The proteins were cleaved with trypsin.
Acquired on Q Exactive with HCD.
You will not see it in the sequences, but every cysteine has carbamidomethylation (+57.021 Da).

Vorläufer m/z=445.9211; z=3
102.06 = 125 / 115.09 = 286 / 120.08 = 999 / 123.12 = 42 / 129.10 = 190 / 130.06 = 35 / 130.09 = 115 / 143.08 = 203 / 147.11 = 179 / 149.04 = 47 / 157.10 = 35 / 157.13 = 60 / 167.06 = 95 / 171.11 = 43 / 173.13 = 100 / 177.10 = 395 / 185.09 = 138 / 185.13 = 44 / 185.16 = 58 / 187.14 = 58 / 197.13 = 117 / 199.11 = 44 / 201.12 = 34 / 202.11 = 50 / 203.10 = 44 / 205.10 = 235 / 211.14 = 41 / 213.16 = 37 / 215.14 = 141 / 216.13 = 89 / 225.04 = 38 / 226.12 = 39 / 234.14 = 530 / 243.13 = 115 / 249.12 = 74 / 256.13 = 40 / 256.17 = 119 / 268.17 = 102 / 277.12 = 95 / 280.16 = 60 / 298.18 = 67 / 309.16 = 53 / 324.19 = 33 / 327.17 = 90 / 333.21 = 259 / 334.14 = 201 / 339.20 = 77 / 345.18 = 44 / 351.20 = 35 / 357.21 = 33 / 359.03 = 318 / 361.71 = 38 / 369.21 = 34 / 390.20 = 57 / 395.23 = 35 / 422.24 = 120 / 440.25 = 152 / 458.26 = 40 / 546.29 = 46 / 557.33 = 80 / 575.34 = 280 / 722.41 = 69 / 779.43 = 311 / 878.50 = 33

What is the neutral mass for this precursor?
In daltons, 1334.741, from (m/z − 1.00728) × 3.

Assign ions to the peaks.
ion	m/z
Imm-E	102.06
a2	115.09
Imm-F	120.08
y1-H2O	129.10
y1-NH3	130.09
b2	143.08
y1	147.11
VG internal	157.10
AL-CO internal	157.13
TV-CO internal	173.13
GF-CO internal	177.10
TT-H2O internal	185.09
AL internal	185.13
LV-CO internal	185.16
TV internal	201.12
TT internal	203.10
GF internal	205.10
LV internal	213.16
y4-NH3²⁺	215.14
y2-H2O	216.13
y2	234.14
EL internal	243.13
FE-CO internal	249.12
b3	256.17
FE internal	277.12
y3	333.21
GFE internal	334.14
b4-H2O	339.20
b4	357.21
y6²⁺	361.71
FEL internal	390.20
y12³⁺	422.24
precursor-NH3³⁺	440.25
b5	458.26
b6	557.33
y5	575.34
y6	722.41
y7	779.43
y8	878.50

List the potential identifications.
1) AALTTVGFELVSK (confidence 99%)